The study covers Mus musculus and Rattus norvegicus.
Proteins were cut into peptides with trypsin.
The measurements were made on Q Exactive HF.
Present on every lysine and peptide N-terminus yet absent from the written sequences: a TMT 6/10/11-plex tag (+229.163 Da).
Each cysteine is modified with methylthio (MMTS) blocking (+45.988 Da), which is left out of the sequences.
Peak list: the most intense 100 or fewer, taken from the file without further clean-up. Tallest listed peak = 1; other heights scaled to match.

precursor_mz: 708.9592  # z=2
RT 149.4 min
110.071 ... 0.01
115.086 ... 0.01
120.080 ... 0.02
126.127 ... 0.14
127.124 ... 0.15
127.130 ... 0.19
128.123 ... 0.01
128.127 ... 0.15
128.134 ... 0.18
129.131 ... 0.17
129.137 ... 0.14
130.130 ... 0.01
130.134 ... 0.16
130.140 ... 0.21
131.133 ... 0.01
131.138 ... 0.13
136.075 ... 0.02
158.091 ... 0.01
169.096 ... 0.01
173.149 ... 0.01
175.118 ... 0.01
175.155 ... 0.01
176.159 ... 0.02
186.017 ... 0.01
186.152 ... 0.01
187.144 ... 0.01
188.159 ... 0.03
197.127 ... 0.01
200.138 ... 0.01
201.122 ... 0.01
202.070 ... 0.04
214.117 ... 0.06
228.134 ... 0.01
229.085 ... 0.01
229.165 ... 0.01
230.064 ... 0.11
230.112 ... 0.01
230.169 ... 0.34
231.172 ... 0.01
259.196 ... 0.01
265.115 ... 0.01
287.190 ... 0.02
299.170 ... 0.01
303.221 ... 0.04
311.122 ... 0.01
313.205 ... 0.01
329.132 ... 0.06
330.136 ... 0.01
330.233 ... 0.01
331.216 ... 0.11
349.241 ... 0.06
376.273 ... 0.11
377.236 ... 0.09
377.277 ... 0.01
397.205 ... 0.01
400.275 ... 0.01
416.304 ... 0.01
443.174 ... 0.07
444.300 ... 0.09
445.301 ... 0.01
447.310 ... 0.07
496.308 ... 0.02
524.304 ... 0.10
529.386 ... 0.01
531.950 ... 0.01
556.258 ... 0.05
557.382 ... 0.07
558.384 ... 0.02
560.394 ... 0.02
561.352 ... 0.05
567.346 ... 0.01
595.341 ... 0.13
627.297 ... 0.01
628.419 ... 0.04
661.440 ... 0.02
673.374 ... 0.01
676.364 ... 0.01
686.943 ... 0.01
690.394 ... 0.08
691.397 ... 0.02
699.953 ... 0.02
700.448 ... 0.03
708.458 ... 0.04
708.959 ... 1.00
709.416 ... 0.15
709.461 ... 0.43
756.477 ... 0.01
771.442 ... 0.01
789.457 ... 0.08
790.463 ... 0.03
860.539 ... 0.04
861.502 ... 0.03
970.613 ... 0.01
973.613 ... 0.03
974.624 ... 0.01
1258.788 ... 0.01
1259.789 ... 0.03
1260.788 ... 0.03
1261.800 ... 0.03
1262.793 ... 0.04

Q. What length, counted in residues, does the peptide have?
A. 9 residues long.

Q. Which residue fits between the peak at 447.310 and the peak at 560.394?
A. Peak-to-peak difference 113.084; matches leucine or isoleucine (L/I), residue mass 113.084.

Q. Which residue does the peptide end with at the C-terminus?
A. Lysine, i.e. K.

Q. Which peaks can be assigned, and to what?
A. 126.127 = reporter ion | 127.124 = reporter ion | 127.130 = reporter ion | 128.123 = reporter ion | 128.127 = reporter ion | 128.134 = reporter ion | 129.131 = reporter ion | 129.137 = reporter ion | 130.130 = reporter ion | 130.134 = reporter ion | 130.140 = reporter ion | 131.133 = reporter ion | 131.138 = reporter ion | 230.169 = cleaved tag | 231.172 = cleaved tag isotope | 303.221 = a1 | 331.216 = b1 | 376.273 = y1 | 377.277 = y1 isotope | 416.304 = a2 | 444.300 = b2 | 445.301 = b2 isotope | 447.310 = y2 | 529.386 = a3 | 557.382 = b3 | 558.384 = b3 isotope | 560.394 = y3 | 628.419 = b4 | 661.440 = y4 | 699.953 = p-H2O 2+ | 700.448 = p-NH3 2+ | 708.959 = p 2+ | 709.461 = p 2+ isotope | 756.477 = b5 | 860.539 = y6 | 970.613 = b7 | 973.613 = y7 | 974.624 = y7 isotope

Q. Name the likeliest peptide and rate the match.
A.
  TLLAQTLAK, 0.99

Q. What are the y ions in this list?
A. y1, y2, y3, y4, y6 and y7.

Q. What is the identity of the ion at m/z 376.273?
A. Identity of m/z 376.273: y1 - the last residue (K), charge 1+.